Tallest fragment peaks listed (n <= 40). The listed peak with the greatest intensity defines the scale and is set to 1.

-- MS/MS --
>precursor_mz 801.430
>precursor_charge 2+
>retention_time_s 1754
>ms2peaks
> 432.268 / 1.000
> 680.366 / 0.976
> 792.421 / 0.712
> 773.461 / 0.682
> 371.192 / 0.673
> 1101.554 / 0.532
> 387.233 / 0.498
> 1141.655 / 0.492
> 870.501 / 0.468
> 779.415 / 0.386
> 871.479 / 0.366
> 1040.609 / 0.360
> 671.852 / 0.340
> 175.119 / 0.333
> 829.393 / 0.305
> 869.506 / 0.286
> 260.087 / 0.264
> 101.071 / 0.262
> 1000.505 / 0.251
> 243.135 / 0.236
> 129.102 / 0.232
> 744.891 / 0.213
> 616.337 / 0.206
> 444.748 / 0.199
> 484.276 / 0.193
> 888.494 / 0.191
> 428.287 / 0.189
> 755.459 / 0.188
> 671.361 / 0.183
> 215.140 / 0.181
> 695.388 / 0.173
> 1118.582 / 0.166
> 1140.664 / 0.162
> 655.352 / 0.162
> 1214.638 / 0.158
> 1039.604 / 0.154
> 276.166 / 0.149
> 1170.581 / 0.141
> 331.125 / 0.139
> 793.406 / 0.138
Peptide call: LEQLTEDLLDRTR - 0.99
Mods: none; Elemental formula: C67H116N20O25; Monoisotopic mass: 1600.8420 Da; Share of listed intensity explained: 69%; Cleavages seen: 9 of 12; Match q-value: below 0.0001; Protein's organism: Akkermansia muciniphila
Annotated peaks:
175.119	y1
276.166	y2
432.268	y3
773.461	y6
387.233	y6²⁺
888.494	y7
444.748	y7²⁺
1118.582	y9
616.337	y10²⁺
680.366	y11²⁺
744.891	y12²⁺
243.135	b2
371.192	b3
484.276	b4
829.393	b7
1170.581	b10
755.459	y6-H2O
1000.505	y8-NH3
1101.554	y9-NH3
1214.638	y10-NH3
671.361	y11-H2O²⁺
671.852	y11-NH3²⁺
215.140	a2
792.421	precursor-H2O²⁺
101.071	Imm-Q
Apparently also in the isolation window: SGDAETGITIMHIVR [z=2] - b3 260.087, b4 331.125, y7 869.506, y9 1039.604

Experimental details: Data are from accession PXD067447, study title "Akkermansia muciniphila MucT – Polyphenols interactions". organism=Akkermansia muciniphila ATCC BAA-835. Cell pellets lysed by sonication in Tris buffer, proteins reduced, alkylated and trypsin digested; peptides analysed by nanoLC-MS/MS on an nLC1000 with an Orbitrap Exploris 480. The sample: strain: MucT (ATCC BAA-835); material: cells; medium: basal medium; treatment: vehicle control; time: 12 h. The peptides come from proteins digested with trypsin. MS/MS on Orbitrap Exploris 480, fragmentation by HCD.